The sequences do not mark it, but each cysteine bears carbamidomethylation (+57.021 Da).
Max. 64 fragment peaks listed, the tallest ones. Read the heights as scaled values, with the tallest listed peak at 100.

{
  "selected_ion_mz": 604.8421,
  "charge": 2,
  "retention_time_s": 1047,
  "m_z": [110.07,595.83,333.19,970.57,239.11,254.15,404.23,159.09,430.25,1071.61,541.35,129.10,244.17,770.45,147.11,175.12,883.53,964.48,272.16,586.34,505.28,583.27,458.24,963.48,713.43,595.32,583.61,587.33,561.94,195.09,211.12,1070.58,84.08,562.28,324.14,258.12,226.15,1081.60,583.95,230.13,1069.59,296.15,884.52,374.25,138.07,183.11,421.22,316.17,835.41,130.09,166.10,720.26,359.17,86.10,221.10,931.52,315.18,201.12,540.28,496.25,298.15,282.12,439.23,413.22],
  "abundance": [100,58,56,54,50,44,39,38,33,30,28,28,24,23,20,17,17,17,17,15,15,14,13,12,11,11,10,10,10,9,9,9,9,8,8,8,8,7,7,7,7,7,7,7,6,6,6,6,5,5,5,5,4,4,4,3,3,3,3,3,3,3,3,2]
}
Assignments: 175.12 (y1); 374.25 (y3); 713.43 (y6); 770.45 (y7); 970.57 (y9); 1071.61 (y10); 239.11 (b2); 439.23 (b4); 496.25 (b5); 221.10 (b2-H2O); 421.22 (b4-H2O); 211.12 (a2); 298.15 (a3); 595.83 (parent-H2O^2+); 84.08 (imm(K-NH3)); 86.10 (imm(L/I)); 110.07 (imm(H))
Leading candidate: HTSLGPLEAKR (firm, 99%)
Theoretical neutral mass: 1207.6673 Da | Intensity explained: 39% | Bonds covered: 6 of 10 | Protein match: Complement component C8 alpha chain (C8A, P07357) | Protein positions: 470-480 | Neutral mass: 1207.670 Da

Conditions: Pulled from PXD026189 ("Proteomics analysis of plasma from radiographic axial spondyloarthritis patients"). The biological material was derived from Homo sapiens. Protein cleavage by trypsin. The instrument in this experiment was Q Exactive HF.